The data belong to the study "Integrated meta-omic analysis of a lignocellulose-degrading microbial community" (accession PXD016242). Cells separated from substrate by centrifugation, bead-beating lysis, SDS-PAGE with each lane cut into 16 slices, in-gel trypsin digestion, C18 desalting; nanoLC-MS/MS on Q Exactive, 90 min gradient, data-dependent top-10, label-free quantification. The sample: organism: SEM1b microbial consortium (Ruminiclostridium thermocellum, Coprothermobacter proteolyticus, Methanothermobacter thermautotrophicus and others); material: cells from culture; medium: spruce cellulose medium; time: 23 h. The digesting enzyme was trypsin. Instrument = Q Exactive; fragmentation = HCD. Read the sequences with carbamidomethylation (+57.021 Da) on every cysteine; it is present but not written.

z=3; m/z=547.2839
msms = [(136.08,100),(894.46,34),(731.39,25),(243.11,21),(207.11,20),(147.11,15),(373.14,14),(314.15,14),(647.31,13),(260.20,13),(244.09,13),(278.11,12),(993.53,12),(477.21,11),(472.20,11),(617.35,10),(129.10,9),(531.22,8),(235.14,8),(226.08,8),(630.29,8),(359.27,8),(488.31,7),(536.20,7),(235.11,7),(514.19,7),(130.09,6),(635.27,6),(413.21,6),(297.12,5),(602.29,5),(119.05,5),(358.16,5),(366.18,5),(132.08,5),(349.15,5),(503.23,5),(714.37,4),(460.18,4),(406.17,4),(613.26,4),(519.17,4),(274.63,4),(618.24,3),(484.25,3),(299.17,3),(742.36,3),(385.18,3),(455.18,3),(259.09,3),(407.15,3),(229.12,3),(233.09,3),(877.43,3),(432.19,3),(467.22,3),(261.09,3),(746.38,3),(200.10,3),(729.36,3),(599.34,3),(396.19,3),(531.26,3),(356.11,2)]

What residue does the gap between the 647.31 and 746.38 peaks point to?
The gap comes to 99.07. The residue that fits is valine (V), residue mass 99.07.

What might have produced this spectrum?
AYNQAVVYNEEVIK (99%)

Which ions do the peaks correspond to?
- y1-H2O, 129.10
- y1-NH3, 130.09
- immonium Y, 136.08
- y1, 147.11
- int(QA), 200.10
- a2, 207.11
- int(NE-H2O), 226.08
- int(EV), 229.12
- b2, 235.11
- int(NQ), 243.11
- int(NE), 244.09
- int(EE), 259.09
- y2, 260.20
- int(YN), 278.11
- int(QAV), 299.17
- int(NQA), 314.15
- b3, 349.15
- int(EEV), 358.16
- y3, 359.27
- int(NEE), 373.14
- int(YNQ), 406.17
- int(YNE), 407.15
- int(NQAV), 413.21
- b4-NH3, 460.18
- int(NEEV), 472.20
- b4, 477.21
- y4, 488.31
- b5-NH3, 531.22
- int(YNEE), 536.20
- y5-H2O, 599.34
- y5, 617.35
- b6-NH3, 630.29
- b6, 647.31
- y6-NH3, 714.37
- b7-NH3, 729.36
- y6, 731.39
- b7, 746.38
- y7-NH3, 877.43
- y7, 894.46
- y8, 993.53

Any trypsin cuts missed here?
Missed cleavages: none.

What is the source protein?
Extracellular solute-binding protein family 1 (Cst_c04690, L7VLV4, Thermoclostridium stercorarium), residues 175 to 188.

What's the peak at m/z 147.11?
m/z 147.11 is due to y1, that is, the last residue (K), charge 1+.